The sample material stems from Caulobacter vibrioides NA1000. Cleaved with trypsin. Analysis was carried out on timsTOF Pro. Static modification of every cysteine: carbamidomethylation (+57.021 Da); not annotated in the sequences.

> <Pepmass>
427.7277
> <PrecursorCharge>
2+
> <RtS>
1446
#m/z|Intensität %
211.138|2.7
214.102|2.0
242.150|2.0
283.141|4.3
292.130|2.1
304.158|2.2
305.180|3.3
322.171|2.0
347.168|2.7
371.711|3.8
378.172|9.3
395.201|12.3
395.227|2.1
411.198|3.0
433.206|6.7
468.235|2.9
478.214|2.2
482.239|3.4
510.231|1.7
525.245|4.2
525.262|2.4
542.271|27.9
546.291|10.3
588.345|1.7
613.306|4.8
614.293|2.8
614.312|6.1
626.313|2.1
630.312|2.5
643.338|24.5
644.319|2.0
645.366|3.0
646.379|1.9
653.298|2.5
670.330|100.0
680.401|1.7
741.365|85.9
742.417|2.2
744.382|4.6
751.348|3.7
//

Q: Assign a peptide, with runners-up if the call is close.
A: LAGAFYGR
How sure: firm
Alternatives: none

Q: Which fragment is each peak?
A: 395.201 is y3, 542.271 is y4, 613.306 is y5, 670.330 is y6, 741.365 is y7, 242.150 is b3, 378.172 is y3-NH3, 525.245 is y4-NH3, 653.298 is y6-NH3, 347.168 is internal AGAF

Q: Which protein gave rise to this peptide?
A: Ubiquinol-cytochrome C reductase chaperone (CCNA_01429, A0A0H3C9C4), residues 103 to 110.